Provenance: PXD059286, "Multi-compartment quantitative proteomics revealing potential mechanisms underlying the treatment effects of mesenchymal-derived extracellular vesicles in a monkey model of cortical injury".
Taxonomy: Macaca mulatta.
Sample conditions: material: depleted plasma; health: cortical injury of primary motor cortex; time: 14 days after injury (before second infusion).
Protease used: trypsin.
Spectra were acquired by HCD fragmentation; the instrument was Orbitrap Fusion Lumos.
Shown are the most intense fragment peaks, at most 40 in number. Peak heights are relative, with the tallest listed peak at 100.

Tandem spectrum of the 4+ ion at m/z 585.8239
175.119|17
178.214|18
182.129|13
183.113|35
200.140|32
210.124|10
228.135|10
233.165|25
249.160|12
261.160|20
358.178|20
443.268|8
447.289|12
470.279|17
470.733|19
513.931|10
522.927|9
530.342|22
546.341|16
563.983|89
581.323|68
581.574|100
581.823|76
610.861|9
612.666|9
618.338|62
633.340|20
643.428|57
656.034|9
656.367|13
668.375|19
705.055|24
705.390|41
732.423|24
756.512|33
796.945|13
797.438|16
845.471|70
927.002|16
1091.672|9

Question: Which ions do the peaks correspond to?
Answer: 175.119 = y1 +R; 530.342 = y4 +NIK; 643.428 = y5 +L; 756.512 = y6 +I; 447.289 = y7²⁺ +H; 1091.672 = y9 +PT; 546.341 = y9²⁺; 610.861 = y10²⁺ +E; 668.375 = y11²⁺ +D; 732.423 = y12²⁺ +K; 796.945 = y13²⁺ +E; 845.471 = y14²⁺ +P; 563.983 = y14³⁺; 927.002 = y15²⁺ +Y; 618.338 = y15³⁺; 656.034 = y16³⁺ +L; 705.055 = y17³⁺ +F; 228.135 = b2 +QV; 210.124 = b2-H2O; 358.178 = b3-NH3; 470.279 = b4-H2O; 633.340 = b5-H2O; 200.140 = a2; 581.323 = precursor-H2O⁴⁺; 581.574 = precursor-NH3⁴⁺; 233.165 = internal FL-CO; 261.160 = internal FL; 581.823 = precursor-NH3⁴⁺+i; 656.367 = y16³⁺+i; 705.390 = y17³⁺+i

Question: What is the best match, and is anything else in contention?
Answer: QVFLYPEKDEPTHILNIKR (confidence 0.99)

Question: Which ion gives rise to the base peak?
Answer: The signal at m/z 581.574 is annotated precursor-NH3⁴⁺: the whole peptide after loss of ammonia.